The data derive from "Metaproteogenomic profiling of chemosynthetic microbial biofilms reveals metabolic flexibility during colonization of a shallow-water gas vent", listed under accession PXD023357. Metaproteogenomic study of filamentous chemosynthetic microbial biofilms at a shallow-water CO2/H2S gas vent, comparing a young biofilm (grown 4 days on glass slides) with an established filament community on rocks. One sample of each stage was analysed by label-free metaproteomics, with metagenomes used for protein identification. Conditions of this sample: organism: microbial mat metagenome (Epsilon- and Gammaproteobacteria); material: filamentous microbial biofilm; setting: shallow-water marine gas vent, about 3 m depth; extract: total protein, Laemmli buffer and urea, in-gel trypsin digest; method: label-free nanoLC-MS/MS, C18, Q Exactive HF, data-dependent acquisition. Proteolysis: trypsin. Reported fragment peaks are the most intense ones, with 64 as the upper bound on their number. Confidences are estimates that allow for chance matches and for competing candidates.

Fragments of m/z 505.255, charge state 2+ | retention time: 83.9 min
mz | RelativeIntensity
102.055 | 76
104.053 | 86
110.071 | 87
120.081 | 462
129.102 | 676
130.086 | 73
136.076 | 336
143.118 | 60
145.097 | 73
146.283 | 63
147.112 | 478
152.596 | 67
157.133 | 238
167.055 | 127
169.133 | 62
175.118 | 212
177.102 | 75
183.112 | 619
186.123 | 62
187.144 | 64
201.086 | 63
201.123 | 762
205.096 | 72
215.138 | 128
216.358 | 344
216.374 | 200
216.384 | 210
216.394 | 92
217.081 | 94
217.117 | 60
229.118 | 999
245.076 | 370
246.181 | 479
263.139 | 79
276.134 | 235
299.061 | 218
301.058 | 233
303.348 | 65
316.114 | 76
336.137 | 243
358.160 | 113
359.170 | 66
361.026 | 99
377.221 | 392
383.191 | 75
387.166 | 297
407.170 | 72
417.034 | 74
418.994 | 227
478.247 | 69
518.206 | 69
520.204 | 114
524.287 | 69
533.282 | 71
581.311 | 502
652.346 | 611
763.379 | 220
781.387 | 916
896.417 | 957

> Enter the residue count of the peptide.
It contains 9 residues.

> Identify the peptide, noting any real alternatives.
LDEAGFMVK (prob. 99%)

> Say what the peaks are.
229.118 [b2], 896.417 [y8], 781.387 [y7], 201.123 [a2], 129.102 [y1-H2O], 652.346 [y6], 581.311 [y5], 246.181 [y2], 147.112 [y1], 120.081 [imm(F)], 377.221 [y3], 245.076 [internal-DE], 336.137 [internal-GFM], 276.134 [internal-AGF], 763.379 [y7-H2O], 358.160 [b3], 217.081 [internal-DE-CO], 104.053 [imm(M)], 102.055 [imm(E)], 316.114 [internal-DEA], 177.102 [internal-GF-CO], 130.086 [y1-NH3], 205.096 [internal-GF], 524.287 [y4], 201.086 [internal-EA]

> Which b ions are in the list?
b2 and b3.

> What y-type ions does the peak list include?
y1, y2, y3, y4, y5, y6, y7 and y8.

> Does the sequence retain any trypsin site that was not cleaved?
Zero.